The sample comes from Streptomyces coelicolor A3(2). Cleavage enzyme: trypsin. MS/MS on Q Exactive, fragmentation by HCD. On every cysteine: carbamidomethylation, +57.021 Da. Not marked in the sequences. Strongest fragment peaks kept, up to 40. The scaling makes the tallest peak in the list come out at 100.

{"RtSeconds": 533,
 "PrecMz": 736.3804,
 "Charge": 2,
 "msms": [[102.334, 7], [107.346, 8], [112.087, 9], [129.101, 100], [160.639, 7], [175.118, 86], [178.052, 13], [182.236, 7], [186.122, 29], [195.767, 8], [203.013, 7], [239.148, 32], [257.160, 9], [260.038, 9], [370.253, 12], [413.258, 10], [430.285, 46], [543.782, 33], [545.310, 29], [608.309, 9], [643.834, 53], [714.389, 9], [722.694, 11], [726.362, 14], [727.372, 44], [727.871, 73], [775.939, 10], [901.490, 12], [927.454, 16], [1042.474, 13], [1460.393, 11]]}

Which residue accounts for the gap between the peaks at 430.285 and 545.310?
The observed gap, 115.025, agrees with the residue mass of aspartate (D), 115.027.

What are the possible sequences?
GKAEGQIAGDDVRR
Est. probability: 0.99

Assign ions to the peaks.
112.087: imm. R-NH3
175.118: y1
186.122: b2
239.148: b3-H2O
257.160: b3
413.258: y3-NH3
430.285: y3
543.782: y10(2+)
545.310: y4
608.309: y11(2+)
643.834: y12(2+)
727.372: precursor-H2O(2+)
727.871: precursor-NH3(2+)
901.490: y8
927.454: b10
1042.474: b11